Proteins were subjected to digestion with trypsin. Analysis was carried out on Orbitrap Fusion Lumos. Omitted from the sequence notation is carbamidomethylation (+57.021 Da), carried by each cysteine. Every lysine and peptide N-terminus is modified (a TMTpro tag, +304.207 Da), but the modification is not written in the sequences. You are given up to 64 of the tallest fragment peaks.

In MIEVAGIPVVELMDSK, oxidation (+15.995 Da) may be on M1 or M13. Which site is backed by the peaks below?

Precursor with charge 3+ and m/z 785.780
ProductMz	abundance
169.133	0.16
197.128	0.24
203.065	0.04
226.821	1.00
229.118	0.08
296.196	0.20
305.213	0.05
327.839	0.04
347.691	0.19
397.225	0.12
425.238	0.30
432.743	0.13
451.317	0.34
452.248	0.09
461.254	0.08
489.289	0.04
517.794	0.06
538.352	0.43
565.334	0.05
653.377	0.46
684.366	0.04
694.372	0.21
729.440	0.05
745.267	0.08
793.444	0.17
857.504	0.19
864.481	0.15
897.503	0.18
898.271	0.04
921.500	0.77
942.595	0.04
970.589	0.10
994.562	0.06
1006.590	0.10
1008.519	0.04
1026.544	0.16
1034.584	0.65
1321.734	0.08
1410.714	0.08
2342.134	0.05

M1 fits b3 at 694.372, b6 at 921.500 and b7 at 1034.584; the alternative, M13, fails to. Position of the modification: M1. Written out: M[Oxidation]IEVAGIPVVELMDSK.

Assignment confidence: 99%
Assignments:
- 169.13: internal PV-CO
- 197.13: internal PV
- 203.07: internal DS
- 229.12: internal EV
- 296.20: internal PVV
- 305.21: tag ion
- 425.24: internal PVVE
- 451.32: y1
- 452.25: b1
- 538.35: y2
- 565.33: b2
- 653.38: y3
- 694.37: b3
- 729.44: b4-CH4SO
- 793.44: b4
- 857.50: b6-CH4SO
- 864.48: b5
- 897.50: y5
- 921.50: b6
- 970.59: b7-CH4SO
- 1006.59: a7
- 1026.54: y6
- 1034.58: b7
- 1321.73: y9